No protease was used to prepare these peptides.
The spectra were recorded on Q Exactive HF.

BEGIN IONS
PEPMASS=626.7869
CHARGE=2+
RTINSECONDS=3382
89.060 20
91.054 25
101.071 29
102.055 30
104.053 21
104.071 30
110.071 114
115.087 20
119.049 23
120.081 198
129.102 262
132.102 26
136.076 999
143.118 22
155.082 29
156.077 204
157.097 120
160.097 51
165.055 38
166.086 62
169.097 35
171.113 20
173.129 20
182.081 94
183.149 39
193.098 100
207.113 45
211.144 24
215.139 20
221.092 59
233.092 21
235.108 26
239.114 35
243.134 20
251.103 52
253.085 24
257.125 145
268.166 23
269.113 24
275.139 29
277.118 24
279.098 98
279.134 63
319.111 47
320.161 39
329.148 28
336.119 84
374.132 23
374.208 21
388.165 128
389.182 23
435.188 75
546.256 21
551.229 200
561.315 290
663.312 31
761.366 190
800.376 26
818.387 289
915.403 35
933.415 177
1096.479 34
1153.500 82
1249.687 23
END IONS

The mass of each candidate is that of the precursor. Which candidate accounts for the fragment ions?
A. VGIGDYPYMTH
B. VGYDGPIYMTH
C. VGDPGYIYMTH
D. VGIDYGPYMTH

Answer: B
Matching the b and y ions to the spectrum gives 7 for A, 12 for B, 7 for C and 7 for D.

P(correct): 99%
Fragment assignments:
m/z 156.077: y(1) +H
m/z 257.125: y(2) +T
m/z 388.165: y(3) +M
m/z 551.229: y(4) +Y
m/z 761.366: y(6) +PI
m/z 818.387: y(7) +G
m/z 933.415: y(8) +D
m/z 1096.479: y(9) +Y
m/z 1153.500: y(10) +G
m/z 157.097: b(2) +VG
m/z 320.161: b(3) +Y
m/z 435.188: b(4) +D
m/z 239.114: y(2)-H2O
m/z 800.376: y(7)-H2O
m/z 915.403: y(8)-H2O
m/z 129.102: a(2)
m/z 155.082: internal GP
m/z 183.149: internal PI-CO
m/z 193.098: internal GY-CO
m/z 211.144: internal PI
m/z 221.092: internal GY
m/z 251.103: internal YD-CO
m/z 268.166: internal GPI
m/z 279.098: internal YD
m/z 336.119: internal GYD
m/z 374.208: internal PIY
m/z 104.053: imm. M
m/z 110.071: imm. H
m/z 136.076: imm. Y